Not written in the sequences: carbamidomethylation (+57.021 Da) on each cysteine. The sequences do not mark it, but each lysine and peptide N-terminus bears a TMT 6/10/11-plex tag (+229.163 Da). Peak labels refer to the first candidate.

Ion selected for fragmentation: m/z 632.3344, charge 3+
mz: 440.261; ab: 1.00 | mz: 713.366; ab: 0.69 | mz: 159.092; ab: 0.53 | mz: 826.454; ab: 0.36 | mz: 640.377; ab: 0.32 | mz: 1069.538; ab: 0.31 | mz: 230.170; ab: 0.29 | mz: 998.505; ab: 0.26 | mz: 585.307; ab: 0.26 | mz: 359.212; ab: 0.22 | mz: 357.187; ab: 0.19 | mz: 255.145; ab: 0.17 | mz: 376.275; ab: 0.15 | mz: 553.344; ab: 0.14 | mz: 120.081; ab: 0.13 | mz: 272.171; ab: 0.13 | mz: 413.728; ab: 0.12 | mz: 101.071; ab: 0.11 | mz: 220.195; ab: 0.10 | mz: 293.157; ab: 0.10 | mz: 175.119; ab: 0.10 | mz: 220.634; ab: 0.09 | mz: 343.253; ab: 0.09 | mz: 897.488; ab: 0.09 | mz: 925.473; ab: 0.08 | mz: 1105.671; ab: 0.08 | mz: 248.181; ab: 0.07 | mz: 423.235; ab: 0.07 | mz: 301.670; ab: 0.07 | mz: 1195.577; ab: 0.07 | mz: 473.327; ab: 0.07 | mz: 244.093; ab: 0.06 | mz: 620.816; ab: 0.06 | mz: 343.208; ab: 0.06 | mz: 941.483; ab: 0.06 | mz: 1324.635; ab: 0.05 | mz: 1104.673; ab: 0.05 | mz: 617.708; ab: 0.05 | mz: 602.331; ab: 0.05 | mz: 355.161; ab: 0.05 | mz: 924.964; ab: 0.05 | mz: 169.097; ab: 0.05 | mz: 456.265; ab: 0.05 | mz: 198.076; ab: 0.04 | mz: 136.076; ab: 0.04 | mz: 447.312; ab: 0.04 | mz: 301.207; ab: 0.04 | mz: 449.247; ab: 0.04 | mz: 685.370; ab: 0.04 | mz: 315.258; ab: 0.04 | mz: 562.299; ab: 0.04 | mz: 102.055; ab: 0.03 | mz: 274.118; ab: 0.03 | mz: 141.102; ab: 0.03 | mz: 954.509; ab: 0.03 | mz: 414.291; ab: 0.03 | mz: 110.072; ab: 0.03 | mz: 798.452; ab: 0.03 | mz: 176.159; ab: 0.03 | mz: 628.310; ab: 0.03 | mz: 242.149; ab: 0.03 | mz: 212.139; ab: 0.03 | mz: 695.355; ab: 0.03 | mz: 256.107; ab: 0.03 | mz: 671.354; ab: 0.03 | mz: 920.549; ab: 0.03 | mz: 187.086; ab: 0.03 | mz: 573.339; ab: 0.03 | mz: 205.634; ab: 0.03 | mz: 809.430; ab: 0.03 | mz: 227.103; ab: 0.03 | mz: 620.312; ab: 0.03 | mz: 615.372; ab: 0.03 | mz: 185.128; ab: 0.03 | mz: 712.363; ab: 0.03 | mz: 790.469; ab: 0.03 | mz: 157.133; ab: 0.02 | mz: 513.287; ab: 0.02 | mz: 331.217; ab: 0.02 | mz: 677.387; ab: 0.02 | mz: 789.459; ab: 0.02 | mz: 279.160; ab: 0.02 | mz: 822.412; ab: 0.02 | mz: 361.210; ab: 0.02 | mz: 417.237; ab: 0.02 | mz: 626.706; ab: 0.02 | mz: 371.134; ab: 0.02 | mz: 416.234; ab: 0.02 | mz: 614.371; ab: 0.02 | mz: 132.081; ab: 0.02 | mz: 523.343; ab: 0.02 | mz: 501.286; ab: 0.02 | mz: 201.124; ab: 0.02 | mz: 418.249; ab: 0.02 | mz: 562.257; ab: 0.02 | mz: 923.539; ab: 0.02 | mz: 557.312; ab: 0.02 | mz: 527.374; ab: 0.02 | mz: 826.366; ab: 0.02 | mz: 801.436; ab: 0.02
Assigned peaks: imm. Q (101.071) | imm. E (102.055) | PA-CO internal (141.102) | LA-CO internal (157.133) | imm. W (159.092) | PA internal (169.097) | y1 (175.119) | LA internal (185.128) | SI internal (201.124) | y4++ (220.634) | PE internal (227.103) | tag ion (230.170) | QL internal (242.149) | AGD internal (244.093) | y2-NH3 (255.145) | WS-H2O internal (256.107) | y2 (272.171) | WS internal (274.118) | a1 (331.217) | y3 (343.208) | PEQ internal (355.161) | b1 (359.212) | y7++ (413.728) | y4-NH3 (423.235) | y4 (440.261) | b2 (456.265) | y5 (553.344) | a3 (557.312) | b3 (585.307) | y6 (640.377) | a4 (685.370) | b4-H2O (695.355) | b4 (713.366) | a5 (798.452) | b5-NH3 (809.430) | b5 (826.454) | b6 (897.488) | y8 (941.483) | b7 (954.509) | y9 (998.505) | b8 (1069.538) | b10-H2O (1324.635)
Top hit: EPEQLAGDWSIPAPR (confidence 99%)
Modifications: only the fixed ones; Mass error: +1.4 ppm; Cleavages seen: 14 of 14; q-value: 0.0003; Observed mass: 1893.981 Da; Residues whose order the peaks leave open: none

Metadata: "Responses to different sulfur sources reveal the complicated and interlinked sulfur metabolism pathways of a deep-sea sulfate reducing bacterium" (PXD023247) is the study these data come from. Organism(s): Oceanidesulfovibrio marinus. Digestion protease: trypsin. Fragmentation: HCD; instrument: Q Exactive Plus.